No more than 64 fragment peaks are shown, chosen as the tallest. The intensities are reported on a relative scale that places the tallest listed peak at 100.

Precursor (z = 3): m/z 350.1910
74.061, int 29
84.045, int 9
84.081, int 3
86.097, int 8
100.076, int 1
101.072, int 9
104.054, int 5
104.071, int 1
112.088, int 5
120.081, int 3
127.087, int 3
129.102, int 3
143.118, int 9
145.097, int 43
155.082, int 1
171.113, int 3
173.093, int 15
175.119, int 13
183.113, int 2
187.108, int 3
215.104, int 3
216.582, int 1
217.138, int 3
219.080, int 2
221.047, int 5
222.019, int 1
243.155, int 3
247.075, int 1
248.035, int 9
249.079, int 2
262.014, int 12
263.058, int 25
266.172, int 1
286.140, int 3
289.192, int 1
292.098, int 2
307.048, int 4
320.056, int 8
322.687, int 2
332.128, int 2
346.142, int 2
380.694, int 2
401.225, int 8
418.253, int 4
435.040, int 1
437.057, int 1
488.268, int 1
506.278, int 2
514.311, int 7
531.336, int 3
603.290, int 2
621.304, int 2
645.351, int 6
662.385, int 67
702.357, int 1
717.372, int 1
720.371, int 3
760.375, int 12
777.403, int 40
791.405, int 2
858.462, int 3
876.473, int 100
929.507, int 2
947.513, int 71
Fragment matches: 74.061 is a(1)+; 86.097 is immonium L/I; 104.054 is immonium M; 112.088 is immonium R-NH3; 143.118 is internal AV-CO; 145.097 is a(2)+; 155.082 is b(2)-H2O+; 171.113 is internal AV; 173.093 is b(2)+; 175.119 is y(1)+; 187.108 is internal VD-CO; 215.104 is internal VD; 219.080 is internal DM-CO; 247.075 is internal DM; 266.172 is y(4)++; 286.140 is internal AVD; 322.687 is y(5)-H2O++; 346.142 is internal VDM; 380.694 is y(6)-NH3++; 401.225 is y(3)-NH3+; 418.253 is y(3)+; 488.268 is internal MISR; 514.311 is y(4)-NH3+; 531.336 is y(4)+; 645.351 is y(5)-NH3+; 760.375 is y(6)-NH3+; 777.403 is y(6)+; 858.462 is y(7)-H2O+; 876.473 is y(7)+; 929.507 is y(8)-H2O+; 947.513 is y(8)+
Plausible peptides:
* TAVDMISRR (very high, 99%)
Modifications: none | Chemical formula: C42H77N15O14S | Calculated monoisotopic mass: 1047.5495 Da | Matched intensity: 67% | Bonds covered: 6 of 8 | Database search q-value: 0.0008 | From protein: Glycerol-3-phosphate dehydrogenase, mitochondrial (GPD2, P43304) | Residues whose order the peaks leave open: D4-M5, S7-R8

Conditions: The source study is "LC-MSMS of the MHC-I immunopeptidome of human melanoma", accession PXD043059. Sample origin: Homo sapiens. Prep note: protease digestion skipped. Source instrument: orbitrap.